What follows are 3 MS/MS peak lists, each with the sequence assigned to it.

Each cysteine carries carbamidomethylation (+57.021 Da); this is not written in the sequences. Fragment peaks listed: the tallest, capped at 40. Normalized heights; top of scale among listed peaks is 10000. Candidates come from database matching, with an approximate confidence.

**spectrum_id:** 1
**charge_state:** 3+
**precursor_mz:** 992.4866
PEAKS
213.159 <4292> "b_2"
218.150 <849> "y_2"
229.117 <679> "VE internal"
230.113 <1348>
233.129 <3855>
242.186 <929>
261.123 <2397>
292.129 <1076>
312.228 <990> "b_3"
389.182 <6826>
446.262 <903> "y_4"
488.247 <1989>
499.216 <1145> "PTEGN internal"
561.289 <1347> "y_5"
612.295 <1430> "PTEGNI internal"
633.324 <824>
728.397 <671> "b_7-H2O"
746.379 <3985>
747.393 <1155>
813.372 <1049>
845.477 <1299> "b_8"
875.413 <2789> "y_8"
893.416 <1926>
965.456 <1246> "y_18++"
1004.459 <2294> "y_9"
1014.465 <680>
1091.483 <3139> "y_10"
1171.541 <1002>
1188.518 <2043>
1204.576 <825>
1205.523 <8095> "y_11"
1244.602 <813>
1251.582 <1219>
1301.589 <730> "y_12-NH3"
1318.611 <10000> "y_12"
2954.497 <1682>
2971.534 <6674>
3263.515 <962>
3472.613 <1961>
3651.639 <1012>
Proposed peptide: VLVETGFVSNPTEGNILNSEEGQDDIAK
Probability correct: 90%
Modifications: none | Matched intensity: 48% | Species: Flavobacterium johnsoniae

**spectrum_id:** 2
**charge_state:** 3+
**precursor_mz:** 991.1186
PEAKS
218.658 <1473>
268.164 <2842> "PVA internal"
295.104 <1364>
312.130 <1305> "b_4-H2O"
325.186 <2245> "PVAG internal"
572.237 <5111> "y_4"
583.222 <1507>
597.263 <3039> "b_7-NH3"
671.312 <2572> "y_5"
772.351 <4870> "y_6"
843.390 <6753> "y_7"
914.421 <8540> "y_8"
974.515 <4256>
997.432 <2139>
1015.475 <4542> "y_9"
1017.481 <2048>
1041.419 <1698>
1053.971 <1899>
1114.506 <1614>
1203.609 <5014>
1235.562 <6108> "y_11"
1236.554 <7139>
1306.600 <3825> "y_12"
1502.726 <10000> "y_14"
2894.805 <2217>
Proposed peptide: GNASVNAYYQADNTPVAGYTAATVYM(ox)DK
Probability correct: 90%
Modifications: oxidation on M26 | Matched intensity: 66% | Species: Flavobacterium johnsoniae

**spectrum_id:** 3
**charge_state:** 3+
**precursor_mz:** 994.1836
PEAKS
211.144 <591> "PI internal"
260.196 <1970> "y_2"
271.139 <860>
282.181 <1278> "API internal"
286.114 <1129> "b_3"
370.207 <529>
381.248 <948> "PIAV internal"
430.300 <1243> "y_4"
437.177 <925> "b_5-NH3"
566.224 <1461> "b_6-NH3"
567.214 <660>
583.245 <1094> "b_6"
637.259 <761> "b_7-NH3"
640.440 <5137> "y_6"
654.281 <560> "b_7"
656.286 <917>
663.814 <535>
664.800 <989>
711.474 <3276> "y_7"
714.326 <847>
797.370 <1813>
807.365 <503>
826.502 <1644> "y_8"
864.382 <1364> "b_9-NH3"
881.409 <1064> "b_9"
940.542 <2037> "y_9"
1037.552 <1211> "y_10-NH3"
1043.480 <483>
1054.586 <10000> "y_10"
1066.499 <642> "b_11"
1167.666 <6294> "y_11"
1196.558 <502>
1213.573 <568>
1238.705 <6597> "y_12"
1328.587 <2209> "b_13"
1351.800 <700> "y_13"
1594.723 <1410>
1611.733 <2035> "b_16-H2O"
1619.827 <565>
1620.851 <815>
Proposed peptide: GNNPAEANINAFDVTTLAINNDAPIAVIK
Probability correct: 99%
Modifications: none | Matched intensity: 82% | Species: Flavobacterium johnsoniae

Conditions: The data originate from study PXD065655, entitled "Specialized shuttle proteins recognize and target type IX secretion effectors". The biological material was derived from Flavobacterium johnsoniae. Enzyme used for proteolysis: trypsin. MS used: Q Exactive Plus. Peaks come from MaxQuant's processed lists, in which most multiply charged fragments are given as 1+.